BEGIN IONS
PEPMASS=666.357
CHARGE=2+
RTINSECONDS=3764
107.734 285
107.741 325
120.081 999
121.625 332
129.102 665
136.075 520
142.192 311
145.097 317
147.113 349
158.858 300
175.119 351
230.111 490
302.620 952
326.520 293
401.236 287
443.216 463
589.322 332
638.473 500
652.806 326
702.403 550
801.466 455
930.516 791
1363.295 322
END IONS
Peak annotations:
y(8) 930.516
y(1)-H2O 129.102
y(6) 702.403
int(VLDD) 443.216
y(7) 801.466
y(1) 147.113
y(5) 589.322
a(2) 145.097
y(7)^2 401.236
Likeliest peptide: ATTQEVLDDVLK (0.90)
Elemental formula: C57H98N14O22
Intensity explained: 40%
Bonds covered: 5 of 11
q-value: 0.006
Species: Aspergillus brasiliensis
Measured neutral mass: 1330.699 Da
Stretches of unproven order: A1-Q4, D8-L11

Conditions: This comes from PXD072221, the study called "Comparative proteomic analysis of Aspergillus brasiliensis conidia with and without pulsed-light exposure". Taxonomy: Aspergillus brasiliensis CBS 101740. Experimental condition: strain: CBS 101740; material: conidia; treatment: pulsed light; dose: 1.24 J/cm2. Proteins were cut into peptides with trypsin. Run on Q Exactive HF.